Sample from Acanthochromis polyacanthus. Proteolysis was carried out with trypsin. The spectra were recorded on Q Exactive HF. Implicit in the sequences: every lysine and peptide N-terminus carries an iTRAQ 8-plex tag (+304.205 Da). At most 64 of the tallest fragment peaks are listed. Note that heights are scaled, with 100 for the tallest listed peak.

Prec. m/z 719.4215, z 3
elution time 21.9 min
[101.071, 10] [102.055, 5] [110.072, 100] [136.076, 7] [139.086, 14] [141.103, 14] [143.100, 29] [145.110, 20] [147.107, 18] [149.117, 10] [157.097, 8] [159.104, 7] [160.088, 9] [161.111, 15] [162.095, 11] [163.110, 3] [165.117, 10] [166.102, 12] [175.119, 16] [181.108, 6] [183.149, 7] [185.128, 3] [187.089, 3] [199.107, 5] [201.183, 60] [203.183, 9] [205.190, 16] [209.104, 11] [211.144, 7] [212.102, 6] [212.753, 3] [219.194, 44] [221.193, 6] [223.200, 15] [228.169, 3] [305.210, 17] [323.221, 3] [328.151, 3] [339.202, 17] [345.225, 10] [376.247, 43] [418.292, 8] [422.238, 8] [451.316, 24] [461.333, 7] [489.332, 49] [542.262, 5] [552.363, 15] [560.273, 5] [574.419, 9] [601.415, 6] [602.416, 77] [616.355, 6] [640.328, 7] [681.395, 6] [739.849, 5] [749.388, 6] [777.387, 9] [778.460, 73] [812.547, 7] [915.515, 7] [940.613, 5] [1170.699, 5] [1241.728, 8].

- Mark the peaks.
  110.072	imm. H
602.416	b3
778.460	y4
489.332	b2
376.247	b1
451.316	y1
305.210	tag ion
339.202	internal PLQ
552.363	y2
209.104	internal AH
101.071	imm. Q
574.419	a3
1241.728	b9
211.144	internal IP
183.149	internal IP-CO
461.333	a2
915.515	y5
812.547	b5
640.328	internal PLQTEA
181.108	internal AH-CO
1170.699	b8
940.613	b6
102.055	imm. E
328.151	internal PET

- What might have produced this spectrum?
  ALIPLQTEAHPETK [firm, 99%]

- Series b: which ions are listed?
  b1, b2, b3, b5, b6, b8 and b9.

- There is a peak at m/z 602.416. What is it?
  m/z 602.416: b3, the first 3 residues (ALI), charge 1+.

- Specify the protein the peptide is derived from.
  Leucine rich repeat containing 7 (A0A3Q1GI53), residues 424 to 437 (shared; other genes: 3).

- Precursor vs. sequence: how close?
  The mass error is -1.6 ppm, as the calculated m/z is 719.4227.